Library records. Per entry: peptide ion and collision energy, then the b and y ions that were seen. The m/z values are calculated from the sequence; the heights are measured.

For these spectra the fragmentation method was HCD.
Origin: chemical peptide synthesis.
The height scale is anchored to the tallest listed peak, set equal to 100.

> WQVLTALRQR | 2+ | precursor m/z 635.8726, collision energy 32
m/z 175.119 intensidad 50 y1
m/z 315.145 intensidad 100 b2
m/z 414.214 intensidad 33 b3
m/z 542.833 intensidad 33 y9^2+
m/z 744.448 intensidad 17 y6
m/z 857.532 intensidad 17 y7
m/z 956.600 intensidad 17 y8

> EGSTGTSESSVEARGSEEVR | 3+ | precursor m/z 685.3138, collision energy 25
m/z 175.119 intensidad 2 y1
m/z 187.071 intensidad 4 b2
m/z 274.103 intensidad 3 b3
m/z 274.187 intensidad 6 y2
m/z 375.151 intensidad 3 b4
m/z 452.236 intensidad 9 y8^2+
m/z 516.757 intensidad 7 y9^2+
m/z 566.291 intensidad 4 y10^2+
m/z 609.807 intensidad 10 y11^2+
m/z 653.323 intensidad 38 y12^2+
m/z 676.326 intensidad 3 y6
m/z 717.845 intensidad 31 y13^2+
m/z 761.361 intensidad 88 y14^2+
m/z 811.884 intensidad 51 y15^2+
m/z 840.395 intensidad 100 y16^2+
m/z 890.919 intensidad 28 y17^2+
m/z 934.435 intensidad 10 y18^2+
m/z 962.946 intensidad 3 y19^2+

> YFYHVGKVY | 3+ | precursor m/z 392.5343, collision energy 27
m/z 182.081 intensidad 52 y1
m/z 281.150 intensidad 15 y2
m/z 306.134 intensidad 2 b4^2+
m/z 311.139 intensidad 12 b2
m/z 351.700 intensidad 100 y6^2+
m/z 409.245 intensidad 4 y3
m/z 433.232 intensidad 63 y7^2+
m/z 466.266 intensidad 34 y4
m/z 497.761 intensidad 2 b8^2+
m/z 506.766 intensidad 71 y8^2+
m/z 565.334 intensidad 32 y5
m/z 611.261 intensidad 4 b4
m/z 702.393 intensidad 36 y6
m/z 710.330 intensidad 1 b5
m/z 865.457 intensidad 3 y7
m/z 895.446 intensidad 1 b7

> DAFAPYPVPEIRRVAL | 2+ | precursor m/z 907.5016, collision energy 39
m/z 132.102 intensidad 3 y1
m/z 187.071 intensidad 38 b2
m/z 334.140 intensidad 100 b3
m/z 405.177 intensidad 21 b4
m/z 458.309 intensidad 15 y4
m/z 477.298 intensidad 12 y8^2+
m/z 502.230 intensidad 9 b5
m/z 575.359 intensidad 37 y10^2+
m/z 614.410 intensidad 8 y5
m/z 656.890 intensidad 6 y11^2+
m/z 705.417 intensidad 33 y12^2+
m/z 727.494 intensidad 19 y6
m/z 740.935 intensidad 13 y13^2+
m/z 814.470 intensidad 10 y14^2+
m/z 849.988 intensidad 29 y15^2+
m/z 953.589 intensidad 21 y8
m/z 1052.657 intensidad 4 y9
m/z 1149.710 intensidad 36 y10
m/z 1312.774 intensidad 6 y11
m/z 1409.826 intensidad 17 y12

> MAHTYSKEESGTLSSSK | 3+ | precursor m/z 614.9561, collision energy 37
m/z 147.113 intensidad 55 y1
m/z 203.085 intensidad 9 b2
m/z 234.145 intensidad 58 y2
m/z 321.177 intensidad 55 y3
m/z 340.144 intensidad 76 b3
m/z 408.209 intensidad 89 y4
m/z 441.191 intensidad 31 b4
m/z 474.716 intensidad 9 b8^2+
m/z 521.293 intensidad 45 y5
m/z 576.791 intensidad 13 y11^2+
m/z 604.255 intensidad 9 b5
m/z 620.307 intensidad 26 y12^2+
m/z 622.341 intensidad 22 y6
m/z 679.362 intensidad 67 y7
m/z 691.287 intensidad 22 b6
m/z 701.838 intensidad 15 y13^2+
m/z 752.362 intensidad 34 y14^2+
m/z 766.394 intensidad 100 y8
m/z 820.892 intensidad 15 y15^2+
m/z 895.437 intensidad 60 y9
m/z 1024.479 intensidad 53 y10
m/z 1239.606 intensidad 8 y12

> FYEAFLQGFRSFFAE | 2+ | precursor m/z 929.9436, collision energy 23
m/z 148.060 intensidad 12 y1
m/z 219.098 intensidad 26 y2
m/z 311.139 intensidad 47 b2
m/z 366.166 intensidad 35 y3
m/z 440.182 intensidad 41 b3
m/z 511.219 intensidad 43 b4
m/z 513.234 intensidad 5 y4
m/z 600.266 intensidad 9 y5
m/z 601.304 intensidad 3 y10^2+
m/z 658.287 intensidad 30 b5
m/z 673.830 intensidad 10 b11^2+
m/z 674.838 intensidad 2 y11^2+
m/z 710.356 intensidad 3 y12^2+
m/z 747.364 intensidad 23 b12^2+
m/z 756.367 intensidad 37 y6
m/z 771.371 intensidad 33 b6
m/z 774.878 intensidad 12 y13^2+
m/z 820.898 intensidad 35 b13^2+
m/z 856.417 intensidad 30 b14^2+
m/z 899.430 intensidad 19 b7
m/z 903.436 intensidad 16 y7
m/z 956.451 intensidad 8 b8
m/z 960.457 intensidad 100 y8
m/z 1088.516 intensidad 75 y9
m/z 1103.520 intensidad 7 b9
m/z 1201.600 intensidad 57 y10
m/z 1259.621 intensidad 18 b10
m/z 1346.653 intensidad 9 b11
m/z 1348.668 intensidad 34 y11
m/z 1419.706 intensidad 20 y12
m/z 1493.721 intensidad 29 b12
m/z 1548.748 intensidad 13 y13
m/z 1640.790 intensidad 10 b13
m/z 1711.827 intensidad 2 b14

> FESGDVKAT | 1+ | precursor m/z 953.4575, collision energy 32
m/z 191.103 intensidad 2 y2
m/z 277.118 intensidad 86 b2
m/z 319.198 intensidad 98 y3
m/z 364.150 intensidad 20 b3
m/z 418.266 intensidad 38 y4
m/z 421.172 intensidad 5 b4
m/z 533.293 intensidad 4 y5
m/z 536.199 intensidad 100 b5
m/z 635.267 intensidad 45 b6
m/z 677.346 intensidad 24 y7
m/z 763.362 intensidad 17 b7
m/z 806.389 intensidad 21 y8
m/z 834.399 intensidad 87 b8